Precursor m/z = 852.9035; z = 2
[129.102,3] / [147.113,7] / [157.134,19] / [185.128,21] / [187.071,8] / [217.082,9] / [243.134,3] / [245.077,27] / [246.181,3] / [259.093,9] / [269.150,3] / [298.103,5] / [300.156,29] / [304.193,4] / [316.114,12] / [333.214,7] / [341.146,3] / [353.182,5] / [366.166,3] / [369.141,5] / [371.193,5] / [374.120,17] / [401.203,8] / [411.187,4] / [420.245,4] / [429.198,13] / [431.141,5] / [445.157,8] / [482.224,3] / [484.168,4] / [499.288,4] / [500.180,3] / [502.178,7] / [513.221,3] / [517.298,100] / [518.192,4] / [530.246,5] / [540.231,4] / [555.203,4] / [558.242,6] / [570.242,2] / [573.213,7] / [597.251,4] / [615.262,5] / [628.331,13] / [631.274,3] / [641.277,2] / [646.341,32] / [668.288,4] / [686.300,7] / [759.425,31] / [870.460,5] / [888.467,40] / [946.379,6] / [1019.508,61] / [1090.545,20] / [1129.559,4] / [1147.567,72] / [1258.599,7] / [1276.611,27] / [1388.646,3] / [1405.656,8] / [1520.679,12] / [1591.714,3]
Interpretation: LADEEGAMEIEPSSVK (99%)
Mods: none; Calculated monoisotopic mass: 1703.7924 Da; Matched intensity: 91%; Cleavages seen: 15 of 15; Protein: Photosystem II reaction center Psb28 protein (slr1739, P73731); Organism: Synechocystis sp.; Observed mass: 1703.792 Da; Order taken from the database: none
Labelled peaks:
517.298 y5
1147.567 y11
1019.508 y9
888.467 y8
646.341 y6
759.425 y7
300.156 b3
1276.611 y12
245.077 internal DE
185.128 b2
1090.545 y10
157.134 a2
374.120 internal DEE
628.331 y6-18
429.198 b4
316.114 internal ADE
1520.679 y14
217.082 internal DE-28
259.093 internal EE
1405.656 y13
401.203 a4
445.157 internal ADEE
187.071 internal AD
686.300 b7
1258.599 y12-18
147.113 y1
333.214 y3
946.379 b9
558.242 b5
870.460 y8-18
431.141 internal DEEG
298.103 internal ADE-18
615.262 b6
371.193 internal PSSV
530.246 a5
499.288 y5-18
597.251 b6-18
540.231 b5-18
668.288 b7-18
420.245 y4
1129.559 y11-18
411.187 b4-18
1591.714 y15
246.181 y2
129.102 y1-18
243.134 internal EI

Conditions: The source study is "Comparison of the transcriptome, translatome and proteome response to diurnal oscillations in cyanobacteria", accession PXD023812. Sample source (organism): Synechocystis sp. PCC 6803 substr. GT-I. The sample: strain: PCC 6803 substrain GT-I; material: cells; medium: BG-11; setting: turbidostat photobioreactor, artificial day-night light regime, 7% CO2. The protein sample was treated with trypsin for digestion. Fragmentation was carried out by HCD, with Q Exactive HF as the instrument.